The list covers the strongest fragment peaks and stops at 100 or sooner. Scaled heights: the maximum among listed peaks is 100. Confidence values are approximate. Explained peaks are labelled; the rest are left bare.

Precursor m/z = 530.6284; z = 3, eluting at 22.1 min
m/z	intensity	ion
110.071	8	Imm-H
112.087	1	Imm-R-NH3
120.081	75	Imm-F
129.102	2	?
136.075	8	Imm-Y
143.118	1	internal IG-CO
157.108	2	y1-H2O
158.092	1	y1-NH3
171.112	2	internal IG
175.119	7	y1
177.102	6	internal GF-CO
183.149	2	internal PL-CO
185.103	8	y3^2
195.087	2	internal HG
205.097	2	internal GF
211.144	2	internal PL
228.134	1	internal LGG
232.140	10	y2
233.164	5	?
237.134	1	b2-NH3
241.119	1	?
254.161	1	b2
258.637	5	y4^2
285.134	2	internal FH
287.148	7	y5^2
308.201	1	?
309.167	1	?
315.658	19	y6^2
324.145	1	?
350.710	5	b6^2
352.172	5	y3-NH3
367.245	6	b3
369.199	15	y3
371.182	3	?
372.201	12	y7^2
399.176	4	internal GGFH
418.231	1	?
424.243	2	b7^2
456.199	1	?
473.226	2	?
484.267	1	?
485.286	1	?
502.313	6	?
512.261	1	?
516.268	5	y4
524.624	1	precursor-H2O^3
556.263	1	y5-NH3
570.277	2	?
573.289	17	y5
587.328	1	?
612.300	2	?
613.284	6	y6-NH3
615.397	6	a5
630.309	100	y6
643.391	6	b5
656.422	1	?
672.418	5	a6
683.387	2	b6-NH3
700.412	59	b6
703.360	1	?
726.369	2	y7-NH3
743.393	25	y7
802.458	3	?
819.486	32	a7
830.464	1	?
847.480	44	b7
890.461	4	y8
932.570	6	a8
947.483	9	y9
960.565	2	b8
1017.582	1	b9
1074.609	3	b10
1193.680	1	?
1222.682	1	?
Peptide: RPLYIGFLGGFHGR
Est. probability: 0.99
Theoretical neutral mass: 1588.8627 Da
Matched intensity: 93%
Bonds covered: 11 of 13
Source protein: 4-aminobutyrate aminotransferase (COPRO5265_1072, B5Y9D6)

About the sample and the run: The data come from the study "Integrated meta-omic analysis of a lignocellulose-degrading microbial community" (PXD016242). Sample details: organism: SEM1b microbial consortium (Ruminiclostridium thermocellum, Coprothermobacter proteolyticus, Methanothermobacter thermautotrophicus and others); material: cells from culture; medium: spruce cellulose medium; time: 18 h. The digestion used trypsin. Instrument: Q Exactive (fragmentation by HCD).